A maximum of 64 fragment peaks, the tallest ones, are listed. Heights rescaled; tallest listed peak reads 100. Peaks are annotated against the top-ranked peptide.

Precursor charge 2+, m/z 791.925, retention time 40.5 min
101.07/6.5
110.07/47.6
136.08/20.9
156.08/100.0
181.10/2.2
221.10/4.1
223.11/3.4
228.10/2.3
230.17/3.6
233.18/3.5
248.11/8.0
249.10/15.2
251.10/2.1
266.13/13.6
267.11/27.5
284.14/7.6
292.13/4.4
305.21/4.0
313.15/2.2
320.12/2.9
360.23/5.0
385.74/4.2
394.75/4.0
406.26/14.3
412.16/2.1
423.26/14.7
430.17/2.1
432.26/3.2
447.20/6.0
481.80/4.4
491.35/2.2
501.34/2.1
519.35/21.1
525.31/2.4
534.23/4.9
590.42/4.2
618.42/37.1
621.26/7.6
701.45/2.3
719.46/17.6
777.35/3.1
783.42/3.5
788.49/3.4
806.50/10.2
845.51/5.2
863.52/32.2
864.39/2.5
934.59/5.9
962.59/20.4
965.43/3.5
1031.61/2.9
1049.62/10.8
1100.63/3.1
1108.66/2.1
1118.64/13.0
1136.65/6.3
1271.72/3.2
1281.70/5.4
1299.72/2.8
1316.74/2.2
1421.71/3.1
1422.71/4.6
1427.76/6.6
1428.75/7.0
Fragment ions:
101.07,imm(Q)
110.07,imm(H)
136.08,imm(Y)
156.08,y1
223.11,internal SY-CO
251.10,internal SY
266.13,y2-H2O
267.11,y2-NH3
284.14,y2
292.13,internal YQ
305.21,tag ion
406.26,b1
430.17,y3-NH3
447.20,y3
491.35,a2
501.34,b2-H2O
519.35,b2
534.23,y4
590.42,a3
618.42,b3
621.26,y5
701.45,b4-H2O
719.46,b4
777.35,y7
783.42,p-NH3^2+
788.49,b5-H2O
806.50,b5
845.51,b6-H2O
863.52,b6
864.39,y8
934.59,a7
962.59,b7
965.43,y9
1031.61,b8-H2O
1049.62,b8
1108.66,a9
1118.64,b9-H2O
1136.65,b9
1271.72,a10
1281.70,b10-H2O
1299.72,b10
1427.76,b11
Candidate sequences: {"[TMTpro]-TLVTSGVSSYQH": "99%"}
Modified residues: a TMTpro tag on the N-terminus; Chemical formula: C63[13C]7H112N16[15N]2O23; Calculated mass: 1581.8323 Da; From protein: Exportin-T (XPOT, O43592); Protein positions: 484-495; Neutral mass: 1581.835 Da; Order not fixed by the main ion series: none

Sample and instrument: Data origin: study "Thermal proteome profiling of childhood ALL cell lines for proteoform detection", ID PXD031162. Sample origin: Homo sapiens. Recorded for this sample: material: cells; health: childhood B cell precursor acute lymphoblastic leukemia; extract: soluble protein after heat treatment; fraction: 55. The protease here was trypsin. Acquisition: HCD on Q Exactive HF.